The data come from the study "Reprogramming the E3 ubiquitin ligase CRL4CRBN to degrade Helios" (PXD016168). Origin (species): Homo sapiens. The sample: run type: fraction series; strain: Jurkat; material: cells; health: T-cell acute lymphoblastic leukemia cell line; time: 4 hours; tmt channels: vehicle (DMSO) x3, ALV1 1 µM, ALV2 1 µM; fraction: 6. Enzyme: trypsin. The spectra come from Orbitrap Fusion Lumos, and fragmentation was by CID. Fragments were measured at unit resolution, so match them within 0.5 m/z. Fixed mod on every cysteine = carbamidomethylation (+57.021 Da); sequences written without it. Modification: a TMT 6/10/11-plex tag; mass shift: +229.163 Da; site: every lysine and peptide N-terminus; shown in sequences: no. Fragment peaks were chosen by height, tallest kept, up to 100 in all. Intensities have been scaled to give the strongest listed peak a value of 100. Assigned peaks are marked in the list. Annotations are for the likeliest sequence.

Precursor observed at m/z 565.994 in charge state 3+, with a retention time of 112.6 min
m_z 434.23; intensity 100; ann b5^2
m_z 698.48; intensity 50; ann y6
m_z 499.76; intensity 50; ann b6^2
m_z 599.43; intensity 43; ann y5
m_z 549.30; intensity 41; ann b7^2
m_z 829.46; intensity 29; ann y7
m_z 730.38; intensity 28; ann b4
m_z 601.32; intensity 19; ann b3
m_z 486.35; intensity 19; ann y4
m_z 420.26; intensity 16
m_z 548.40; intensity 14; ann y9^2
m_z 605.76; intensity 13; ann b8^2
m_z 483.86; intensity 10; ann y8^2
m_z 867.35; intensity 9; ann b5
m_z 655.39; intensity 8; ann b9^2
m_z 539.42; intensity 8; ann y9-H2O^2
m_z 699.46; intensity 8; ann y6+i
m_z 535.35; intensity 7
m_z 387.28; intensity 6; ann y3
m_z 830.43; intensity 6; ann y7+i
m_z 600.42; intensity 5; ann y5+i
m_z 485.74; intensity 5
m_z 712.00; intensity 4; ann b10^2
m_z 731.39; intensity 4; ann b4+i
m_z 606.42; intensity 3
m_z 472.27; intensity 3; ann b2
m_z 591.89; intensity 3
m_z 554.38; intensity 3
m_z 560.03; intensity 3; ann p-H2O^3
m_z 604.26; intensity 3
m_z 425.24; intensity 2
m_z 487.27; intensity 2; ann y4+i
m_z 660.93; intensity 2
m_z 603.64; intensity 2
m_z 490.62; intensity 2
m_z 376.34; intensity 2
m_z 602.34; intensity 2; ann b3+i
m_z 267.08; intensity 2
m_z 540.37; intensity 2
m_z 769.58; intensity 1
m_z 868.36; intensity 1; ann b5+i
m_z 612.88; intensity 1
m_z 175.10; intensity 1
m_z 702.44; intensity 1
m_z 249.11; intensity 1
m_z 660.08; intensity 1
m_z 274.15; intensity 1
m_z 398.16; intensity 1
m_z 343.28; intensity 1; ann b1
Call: LEEEHMVIVIVR [99%]
From protein: Putative RNA-binding protein 15B (RBM15B, Q8NDT2)
Location: 876-887
Species: Homo sapiens
Residues the ladder does not order: V11-R12